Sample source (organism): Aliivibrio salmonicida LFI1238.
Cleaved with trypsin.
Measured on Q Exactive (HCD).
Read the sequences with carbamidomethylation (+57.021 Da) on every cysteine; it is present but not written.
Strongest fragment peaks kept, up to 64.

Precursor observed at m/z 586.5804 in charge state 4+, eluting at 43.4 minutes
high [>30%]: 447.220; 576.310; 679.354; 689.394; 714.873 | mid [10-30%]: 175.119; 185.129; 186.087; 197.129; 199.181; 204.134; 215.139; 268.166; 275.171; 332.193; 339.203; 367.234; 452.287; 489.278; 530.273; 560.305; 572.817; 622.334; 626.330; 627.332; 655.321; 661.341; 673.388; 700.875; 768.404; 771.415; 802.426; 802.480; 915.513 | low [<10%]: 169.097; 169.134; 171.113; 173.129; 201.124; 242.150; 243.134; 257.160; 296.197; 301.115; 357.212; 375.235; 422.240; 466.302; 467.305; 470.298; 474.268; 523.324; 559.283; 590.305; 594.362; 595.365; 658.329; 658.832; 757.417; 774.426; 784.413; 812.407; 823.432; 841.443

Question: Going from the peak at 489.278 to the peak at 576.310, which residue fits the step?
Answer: The peaks are 87.032 apart, matching serine (S) with residue mass 87.032.

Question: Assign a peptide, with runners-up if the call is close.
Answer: LGAEFHIPHGLANALLISNTVR (secure, 99%)

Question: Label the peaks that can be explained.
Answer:
* 175.12 = y1
* 375.24 = y3
* 489.28 = y4
* 576.31 = y5
* 689.39 = y6
* 802.48 = y7
* 171.11 = b2
* 242.15 = b3
* 655.32 = b6
* 768.40 = b7
* 530.27 = b10 2+
* 622.33 = b12 2+
* 679.35 = b13 2+
* 714.87 = b14 2+
* 771.42 = b15 2+
* 257.16 = y2-NH3
* 559.28 = y5-NH3
* 173.13 = IS-CO internal
* 185.13 = LA internal
* 186.09 = AN internal
* 201.12 = IS internal
* 590.31 = PHGLAN internal

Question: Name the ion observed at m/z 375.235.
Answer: Ion: y3. m/z: 375.235. Corresponds to the last 3 residues (TVR), charge 1+.

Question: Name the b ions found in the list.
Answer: b2, b3, b6, b7, b10, b12, b13, b14 and b15.